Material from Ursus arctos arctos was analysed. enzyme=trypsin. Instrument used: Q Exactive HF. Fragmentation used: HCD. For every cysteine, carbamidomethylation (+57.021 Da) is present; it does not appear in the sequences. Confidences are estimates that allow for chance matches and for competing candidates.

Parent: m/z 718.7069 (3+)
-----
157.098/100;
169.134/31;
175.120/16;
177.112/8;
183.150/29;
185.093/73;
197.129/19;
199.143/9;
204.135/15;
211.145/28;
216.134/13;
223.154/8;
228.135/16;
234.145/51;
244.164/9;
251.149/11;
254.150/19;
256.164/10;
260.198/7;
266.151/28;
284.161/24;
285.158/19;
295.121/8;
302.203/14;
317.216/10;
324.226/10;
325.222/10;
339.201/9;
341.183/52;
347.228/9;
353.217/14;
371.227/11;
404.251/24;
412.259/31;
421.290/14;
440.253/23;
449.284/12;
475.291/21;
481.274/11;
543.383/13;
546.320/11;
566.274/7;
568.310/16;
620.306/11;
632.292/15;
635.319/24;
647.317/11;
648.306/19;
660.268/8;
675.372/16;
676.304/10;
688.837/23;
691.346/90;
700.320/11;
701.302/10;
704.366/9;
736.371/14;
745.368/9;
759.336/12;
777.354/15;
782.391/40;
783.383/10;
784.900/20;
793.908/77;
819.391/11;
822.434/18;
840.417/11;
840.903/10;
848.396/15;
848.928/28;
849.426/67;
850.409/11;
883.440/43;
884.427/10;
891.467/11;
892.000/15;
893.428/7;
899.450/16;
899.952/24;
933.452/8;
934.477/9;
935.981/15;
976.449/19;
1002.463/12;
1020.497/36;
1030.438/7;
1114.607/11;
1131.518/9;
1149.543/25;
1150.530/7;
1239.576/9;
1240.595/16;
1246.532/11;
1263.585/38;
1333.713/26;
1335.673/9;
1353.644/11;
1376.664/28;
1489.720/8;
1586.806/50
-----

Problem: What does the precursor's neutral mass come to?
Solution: Multiplying (m/z − 1.00728) by 3 gives a neutral mass of 2153.099 Da.

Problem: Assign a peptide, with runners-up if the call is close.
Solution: SPVGVQPILNEHTFCAGLSK (firm, 99%)

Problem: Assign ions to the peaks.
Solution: {"a_2": 157.10, "int PV-CO": 169.13, "int PI-CO": 183.15, "b_2": 185.09, "int PV": 197.13, "int PI": 211.15, "y_2-H2O": 216.13, "int VQ": 228.14, "y_2": 234.15, "int PVG": 254.15, "a_3": 256.16, "b_3-H2O": 266.15, "b_3": 284.16, "int GVQ": 285.16, "b_4": 341.18, "y_3": 347.23, "int PVGV": 353.22, "y_4": 404.25, "a_5": 412.26, "b_5": 440.25, "y_5": 475.29, "y_10-H2O(2+)": 566.27, "b_6": 568.31, "y_11(2+)": 632.29, "y_6": 635.32, "y_12(2+)": 688.84, "y_13-H2O(2+)": 736.37, "y_7": 782.39, "y_14-H2O(2+)": 784.90, "y_14(2+)": 793.91, "b_15(2+)": 840.42, "y_15-H2O(2+)": 848.93, "y_15-NH3(2+)": 849.43, "y_8": 883.44, "y_17(2+)": 935.98, "y_9": 1020.50, "y_10-H2O": 1131.52, "y_10": 1149.54, "y_11": 1263.59, "y_12": 1376.66, "y_14": 1586.81}

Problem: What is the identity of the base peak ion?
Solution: That peak, m/z 157.098, is a_2: the first 2 residues (SP), charge 1+, minus CO.